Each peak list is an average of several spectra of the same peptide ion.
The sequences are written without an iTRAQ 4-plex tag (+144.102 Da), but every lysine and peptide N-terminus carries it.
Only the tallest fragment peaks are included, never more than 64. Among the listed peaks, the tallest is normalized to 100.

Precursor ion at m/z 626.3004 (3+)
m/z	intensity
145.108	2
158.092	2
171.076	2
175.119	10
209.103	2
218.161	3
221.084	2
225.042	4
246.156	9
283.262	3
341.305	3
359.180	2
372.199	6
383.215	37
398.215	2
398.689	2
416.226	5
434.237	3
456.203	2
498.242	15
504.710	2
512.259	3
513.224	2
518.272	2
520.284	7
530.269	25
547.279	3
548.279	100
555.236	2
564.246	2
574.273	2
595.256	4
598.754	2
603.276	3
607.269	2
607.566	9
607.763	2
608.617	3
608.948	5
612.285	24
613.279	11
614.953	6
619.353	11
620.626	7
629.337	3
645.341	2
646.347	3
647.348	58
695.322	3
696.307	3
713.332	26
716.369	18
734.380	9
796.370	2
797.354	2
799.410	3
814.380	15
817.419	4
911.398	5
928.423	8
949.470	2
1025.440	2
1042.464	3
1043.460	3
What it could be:
- TTSNVSTNNTTNDHAR | almost certain
Chemical formula: C70[13C]3H121N26[15N]O31; Theoretical neutral mass: 1875.8793 Da; Order not fixed by the main ion series: T2-S3, H14-A15
Identified fragments:
145.11 cleaved tag
158.09 y1-NH3
175.12 y1
209.10 internal HA
218.16 a1
246.16 b1
383.22 y3
398.69 y7-H2O^2
416.23 b3-H2O
434.24 b3
456.20 y8-NH3^2
498.24 y4
513.22 y9-NH3^2
520.28 a4
530.27 b4-H2O
548.28 b4
595.26 y5-NH3
607.27 y11-NH3^2
607.76 y11-NH3^2 13C
612.29 y5
613.28 y5 13C
619.35 a5
620.63 precursor-NH3^3
629.34 b5-H2O
647.35 b5
695.32 y6-H2O
696.31 y6-NH3
713.33 y6
716.37 b6-H2O
734.38 b6
796.37 y7-H2O
797.35 y7-NH3
814.38 y7
817.42 b7-H2O
911.40 y8-NH3
928.42 y8
949.47 b8
1025.44 y9-NH3
1042.46 y9
1043.46 y9 13C

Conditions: The sample derives from Plasmodium falciparum. Fragmentation method: HCD.